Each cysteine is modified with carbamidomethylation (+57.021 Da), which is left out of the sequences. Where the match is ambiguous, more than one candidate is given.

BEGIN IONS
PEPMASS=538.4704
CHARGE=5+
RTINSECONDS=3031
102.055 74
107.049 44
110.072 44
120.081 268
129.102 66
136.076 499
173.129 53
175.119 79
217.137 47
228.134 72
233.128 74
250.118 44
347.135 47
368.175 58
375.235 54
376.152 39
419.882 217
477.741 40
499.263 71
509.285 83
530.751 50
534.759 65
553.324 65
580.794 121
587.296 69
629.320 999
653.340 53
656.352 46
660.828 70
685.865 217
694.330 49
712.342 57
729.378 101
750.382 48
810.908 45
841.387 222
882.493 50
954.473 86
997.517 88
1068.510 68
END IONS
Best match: VMHVSSAELNYSLPYDSKHQIRN
Match probability: 0.99
Mods: none; Elemental formula: C117H182N34O37S; Mass error: +1.1 ppm; Bond coverage: 11 of 22; Source protein: Tyrosine-protein phosphatase non-receptor type 22 (PTPN22, Q9Y2R2); Protein's organism: Homo sapiens; Neutral mass: 2687.316 Da
Identified fragments: 882.493: y7, 997.517: y8, 499.263: y8^2+, 580.794: y9^2+, 629.320: y10^2+, 419.882: y10^3+, 685.865: y11^2+, 729.378: y12^2+, 810.908: y13^2+, 368.175: b3, 712.342: b7, 841.387: b8, 954.473: b9, 477.741: b9^2+, 1068.510: b10, 534.759: b10^2+, 694.330: b7-18, 228.134: int. LN, 376.152: int. PYD, 102.055: imm(E), 110.072: imm(H), 136.076: imm(Y)

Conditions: The sample was obtained from Homo sapiens. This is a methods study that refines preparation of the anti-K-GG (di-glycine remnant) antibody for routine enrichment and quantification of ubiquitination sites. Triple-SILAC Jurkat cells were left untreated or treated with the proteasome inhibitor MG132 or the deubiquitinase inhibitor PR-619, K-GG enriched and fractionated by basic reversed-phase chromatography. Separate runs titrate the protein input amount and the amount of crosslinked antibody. Tryptic digests of Jurkat lysates; K-GG peptide immunoprecipitation with crosslinked antibody; offline basic reversed-phase fractionation (8 fractions) for SILAC samples; LC-MS/MS on Q Exactive. Experimental condition: extract: K-GG peptide immunoprecipitation; dose: 15 mg protein input. The technique used to fragment the peptides was HCD.